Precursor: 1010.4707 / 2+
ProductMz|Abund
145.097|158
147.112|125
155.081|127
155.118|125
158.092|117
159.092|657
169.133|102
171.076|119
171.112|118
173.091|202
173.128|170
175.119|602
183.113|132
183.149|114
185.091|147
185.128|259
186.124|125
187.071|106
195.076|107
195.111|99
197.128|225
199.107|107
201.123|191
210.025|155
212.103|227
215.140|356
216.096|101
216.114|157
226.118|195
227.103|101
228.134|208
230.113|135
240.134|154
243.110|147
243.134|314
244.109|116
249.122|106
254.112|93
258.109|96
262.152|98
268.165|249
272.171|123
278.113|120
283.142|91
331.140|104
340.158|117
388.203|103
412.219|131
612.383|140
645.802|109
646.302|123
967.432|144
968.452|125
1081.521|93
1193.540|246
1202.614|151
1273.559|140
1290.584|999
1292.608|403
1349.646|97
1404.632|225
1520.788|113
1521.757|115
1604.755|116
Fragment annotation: a2 = 145.10, b2-H2O = 155.08, y1-NH3 = 158.09, W immonium = 159.09, b2 = 173.09, y1 = 175.12, b3-H2O = 212.10, b3 = 230.11, y2 = 262.15, internal GWS = 331.14, internal SLNP = 412.22, y10++ = 645.80, y10++ 13C = 646.30, y7 = 967.43, y9 = 1193.54, y10-NH3 = 1273.56, y10 = 1290.58, y11 = 1404.63, y13 = 1604.76
Assignment: TAGWSLNPPENYNQWSR
How sure: 99%
Lower-ranked matches: nothing close
Mods: none
Calculated monoisotopic mass: 2018.9235 Da
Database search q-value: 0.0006
Precursor neutral mass: 2018.927 Da
Residues whose order the peaks leave open: T1-A2, S5-L6, P9-E10, N11-W15

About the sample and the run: Proteolysis was carried out with trypsin. Frag. method: HCD.